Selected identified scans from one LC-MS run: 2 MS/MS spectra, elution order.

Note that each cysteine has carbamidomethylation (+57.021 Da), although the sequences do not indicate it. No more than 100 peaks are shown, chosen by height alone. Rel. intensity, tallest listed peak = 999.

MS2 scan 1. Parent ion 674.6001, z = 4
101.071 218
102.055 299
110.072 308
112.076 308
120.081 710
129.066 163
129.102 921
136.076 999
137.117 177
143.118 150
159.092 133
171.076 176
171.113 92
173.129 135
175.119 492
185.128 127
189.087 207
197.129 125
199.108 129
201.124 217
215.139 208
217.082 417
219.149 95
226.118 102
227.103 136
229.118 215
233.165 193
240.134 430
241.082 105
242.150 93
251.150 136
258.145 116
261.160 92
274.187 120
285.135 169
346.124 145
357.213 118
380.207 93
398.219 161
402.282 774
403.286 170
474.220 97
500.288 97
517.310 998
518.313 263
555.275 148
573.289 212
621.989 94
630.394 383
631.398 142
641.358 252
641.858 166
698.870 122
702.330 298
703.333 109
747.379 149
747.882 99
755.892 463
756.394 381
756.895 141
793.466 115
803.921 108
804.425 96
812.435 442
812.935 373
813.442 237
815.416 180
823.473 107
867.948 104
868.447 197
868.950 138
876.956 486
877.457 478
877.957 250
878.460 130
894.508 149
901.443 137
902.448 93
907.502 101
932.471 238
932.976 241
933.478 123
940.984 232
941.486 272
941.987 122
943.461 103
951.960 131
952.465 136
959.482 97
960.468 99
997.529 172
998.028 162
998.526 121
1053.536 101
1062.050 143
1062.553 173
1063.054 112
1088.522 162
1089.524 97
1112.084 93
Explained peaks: [(175.119, "y1 +R"), (274.187, "y2 +V"), (402.282, "y3 +K"), (517.310, "y4 +D"), (630.394, "y5 +I"), (907.502, "y7 +NY"), (641.358, "y10++ +RFA"), (698.870, "y11++ +D"), (755.892, "y12++ +N"), (812.435, "y13++ +L"), (876.956, "y14++ +E"), (940.984, "y15++ +Q"), (997.529, "y16++ +L"), (1062.050, "y17++ +E"), (217.082, "b2 +TN[Deamidated]"), (346.124, "b3 +E"), (474.220, "b4 +K"), (573.289, "b5 +V"), (702.330, "b6 +E"), (815.416, "b7 +L"), (951.960, "b16++"), (500.288, "y4-NH3"), (747.379, "y12-NH3++"), (803.921, "y13-NH3++"), (867.948, "y14-H2O++"), (868.447, "y14-NH3++"), (932.471, "y15-NH3++"), (1053.536, "y17-NH3++"), (555.275, "b5-H2O"), (189.087, "a2"), (201.124, "internal VE-CO"), (229.118, "internal VE"), (240.134, "internal EK-H2O"), (242.150, "internal LQ"), (258.145, "internal EK"), (357.213, "internal EKV"), (101.071, "Imm-Q"), (102.055, "Imm-E"), (120.081, "Imm-F"), (136.076, "Imm-Y"), (403.286, "y3 isotope"), (518.313, "y4 isotope"), (631.398, "y5 isotope"), (641.858, "y10++ isotope"), (703.333, "b6 isotope"), (747.882, "y12-NH3++ isotope"), (756.394, "y12++ isotope"), (756.895, "y12++ 2nd isotope"), (804.425, "y13-NH3++ isotope"), (812.935, "y13++ isotope"), (813.442, "y13++ 2nd isotope"), (868.950, "y14-NH3++ isotope"), (877.457, "y14++ isotope"), (877.957, "y14++ 2nd isotope"), (878.460, "y14++ 3rd isotope"), (932.976, "y15-NH3++ isotope"), (933.478, "y15-NH3++ 2nd isotope"), (941.486, "y15++ isotope"), (941.987, "y15++ 2nd isotope"), (952.465, "b16++ isotope"), (998.028, "y16++ isotope"), (998.526, "y16++ 2nd isotope"), (1062.553, "y17++ isotope"), (1063.054, "y17++ 2nd isotope")]
Potential peptides: {"TN[Deamidated]EKVELQELNDRFANYIDKVR": "99%"}
Monoisotopic mass: 2694.3613 Da | Precursor error: +3.7 ppm | Bond coverage: 18 of 21 | Order taken from the database: T1-N2, R13-A15

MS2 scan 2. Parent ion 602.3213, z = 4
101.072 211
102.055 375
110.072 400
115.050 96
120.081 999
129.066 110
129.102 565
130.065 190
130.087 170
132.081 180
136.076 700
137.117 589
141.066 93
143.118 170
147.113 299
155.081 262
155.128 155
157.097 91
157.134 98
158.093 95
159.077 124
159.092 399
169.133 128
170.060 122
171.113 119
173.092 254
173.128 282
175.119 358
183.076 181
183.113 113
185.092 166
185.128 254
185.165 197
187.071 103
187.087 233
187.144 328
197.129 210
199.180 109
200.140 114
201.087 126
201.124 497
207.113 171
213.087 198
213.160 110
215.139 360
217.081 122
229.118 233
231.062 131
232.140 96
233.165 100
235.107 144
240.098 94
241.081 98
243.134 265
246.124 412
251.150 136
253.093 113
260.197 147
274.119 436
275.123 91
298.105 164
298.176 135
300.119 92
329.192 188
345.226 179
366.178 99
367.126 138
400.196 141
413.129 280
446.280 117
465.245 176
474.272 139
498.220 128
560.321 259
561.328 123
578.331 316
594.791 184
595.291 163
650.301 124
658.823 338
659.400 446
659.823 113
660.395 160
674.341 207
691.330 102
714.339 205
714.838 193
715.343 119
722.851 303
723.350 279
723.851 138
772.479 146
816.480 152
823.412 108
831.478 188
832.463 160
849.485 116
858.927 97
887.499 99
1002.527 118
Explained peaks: [(175.119, "y1 +R"), (232.140, "y2 +G"), (345.226, "y3 +L"), (474.272, "y4 +E"), (674.341, "y6 +AE"), (594.791, "y10++"), (658.823, "y11++ +Q"), (722.851, "y12++ +Q"), (213.160, "b2 +IV"), (465.245, "b4 +DH"), (578.331, "b5 +L"), (849.485, "b8 +LAS"), (158.093, "y1-NH3"), (650.301, "y11-NH3++"), (714.339, "y12-NH3++"), (560.321, "b5-H2O"), (831.478, "b8-H2O"), (185.165, "a2"), (366.178, "internal DHL"), (101.072, "Imm-Q"), (102.055, "Imm-E"), (110.072, "Imm-H"), (159.092, "Imm-W"), (561.328, "b5-H2O isotope"), (595.291, "y10++ isotope"), (714.838, "y12-NH3++ isotope"), (715.343, "y12-NH3++ 2nd isotope"), (723.350, "y12++ isotope"), (723.851, "y12++ 2nd isotope")]
Potential peptides: {"IVDHLLASLQQGRWDAEELGR": "99%"}
Monoisotopic mass: 2405.2452 Da | Precursor error: +4.5 ppm | Bond coverage: 12 of 20 | Order taken from the database: I1-V2, D3-H4, L6-S8, G12-D15, A16-E17

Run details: Source species: Homo sapiens. Cleaved with trypsin. Peptides were fragmented with HCD.